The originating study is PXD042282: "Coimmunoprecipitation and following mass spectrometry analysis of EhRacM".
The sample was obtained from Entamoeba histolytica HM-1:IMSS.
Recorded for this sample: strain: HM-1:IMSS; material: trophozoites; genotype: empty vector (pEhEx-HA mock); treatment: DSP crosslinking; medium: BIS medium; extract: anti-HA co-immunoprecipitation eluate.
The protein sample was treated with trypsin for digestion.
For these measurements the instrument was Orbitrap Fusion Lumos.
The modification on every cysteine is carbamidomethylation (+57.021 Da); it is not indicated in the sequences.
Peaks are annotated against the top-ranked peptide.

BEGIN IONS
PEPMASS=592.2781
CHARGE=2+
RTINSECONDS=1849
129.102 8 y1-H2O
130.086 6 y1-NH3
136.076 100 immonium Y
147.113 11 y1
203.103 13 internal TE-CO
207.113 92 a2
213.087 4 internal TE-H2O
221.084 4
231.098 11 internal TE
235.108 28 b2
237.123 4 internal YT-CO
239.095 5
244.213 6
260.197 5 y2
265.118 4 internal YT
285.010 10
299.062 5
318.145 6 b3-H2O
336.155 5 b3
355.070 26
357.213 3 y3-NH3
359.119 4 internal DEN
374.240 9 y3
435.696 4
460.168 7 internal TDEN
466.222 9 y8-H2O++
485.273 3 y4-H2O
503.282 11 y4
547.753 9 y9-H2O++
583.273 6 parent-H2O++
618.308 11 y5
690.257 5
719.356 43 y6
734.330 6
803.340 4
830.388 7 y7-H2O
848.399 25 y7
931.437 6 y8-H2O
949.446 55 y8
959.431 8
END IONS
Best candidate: AYTETDENIK - confident
Mods: none; Share of listed intensity explained: 86%; Bond coverage: 8 of 9; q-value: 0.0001; Taxon: Entamoeba histolytica; Neutral mass: 1182.542 Da; Order not shown by the fragments: A1-Y2